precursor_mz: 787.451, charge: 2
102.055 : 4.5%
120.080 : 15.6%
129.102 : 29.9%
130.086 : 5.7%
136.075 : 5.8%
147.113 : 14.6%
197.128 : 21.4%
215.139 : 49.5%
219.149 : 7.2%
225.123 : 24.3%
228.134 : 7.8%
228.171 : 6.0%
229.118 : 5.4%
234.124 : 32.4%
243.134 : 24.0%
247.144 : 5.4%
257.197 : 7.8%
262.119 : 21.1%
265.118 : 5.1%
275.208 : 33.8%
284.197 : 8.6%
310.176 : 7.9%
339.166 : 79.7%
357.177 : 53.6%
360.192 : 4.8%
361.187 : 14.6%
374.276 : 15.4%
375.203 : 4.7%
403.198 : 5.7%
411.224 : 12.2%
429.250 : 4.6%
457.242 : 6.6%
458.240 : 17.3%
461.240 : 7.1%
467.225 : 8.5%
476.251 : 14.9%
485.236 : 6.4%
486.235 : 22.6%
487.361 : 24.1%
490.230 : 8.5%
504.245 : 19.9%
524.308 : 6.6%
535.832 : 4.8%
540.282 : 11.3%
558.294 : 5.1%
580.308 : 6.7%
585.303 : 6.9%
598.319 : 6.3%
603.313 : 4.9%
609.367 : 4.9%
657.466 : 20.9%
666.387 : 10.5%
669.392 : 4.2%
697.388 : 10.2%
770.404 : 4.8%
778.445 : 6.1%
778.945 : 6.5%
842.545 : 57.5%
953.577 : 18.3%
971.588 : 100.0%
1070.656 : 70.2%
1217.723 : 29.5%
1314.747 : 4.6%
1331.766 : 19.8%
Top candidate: ELNFVEGQGILVKK (firm, 99%)
PTMs: none
Elemental formula: C72H120N18O21
Explained intensity: 85%
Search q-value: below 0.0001
Protein: Isoleucine--tRNA ligase (ileS, A0AAD1BKA8)
Protein positions: 1043-1056
Measured neutral mass: 1572.887 Da
Residues whose order the peaks leave open: E1-L2, G7-Q8, G9-I10
Annotated peaks: 102.055 [a_1]; 120.080 [F immonium]; 129.102 [y_1-18]; 130.086 [y_1-17]; 147.113 [y_1]; 215.139 [a_2]; 219.149 [internal-FV-28]; 225.123 [b_2-18]; 228.134 [internal-LN]; 228.171 [internal-VK]; 229.118 [internal-VE]; 234.124 [internal-NF-28]; 243.134 [b_2]; 247.144 [internal-FV]; 257.197 [y_2-18]; 262.119 [internal-NF]; 275.208 [y_2]; 284.197 [internal-GIL]; 339.166 [b_3-18]; 357.177 [b_3]; 361.187 [internal-NFV]; 374.276 [y_3]; 375.203 [internal-LNF]; 476.251 [a_4]; 486.235 [b_4-18]; 487.361 [y_4]; 490.230 [internal-NFVE]; 504.245 [b_4]; 535.832 [y_10^2]; 585.303 [b_5-18]; 603.313 [b_5]; 609.367 [y_11^2]; 657.466 [y_6]; 666.387 [y_12^2]; 778.445 [p-18^2]; 778.945 [p-17^2]; 842.545 [y_8]; 953.577 [y_9-18]; 971.588 [y_9]; 1070.656 [y_10]; 1217.723 [y_11]; 1314.747 [y_12-17]; 1331.766 [y_12]

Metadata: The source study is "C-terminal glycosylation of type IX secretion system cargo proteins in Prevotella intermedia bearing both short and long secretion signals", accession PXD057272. Source organism: Prevotella intermedia ATCC 25611 = DSM 20706. The sample: strain: ATCC 25611; medium: brain-heart infusion and tryptic soy broth with hemin, vitamin K and cysteine; time: 24 h growth. Protease used: trypsin. The mass spectrometer used for acquisition was Orbitrap Fusion Lumos.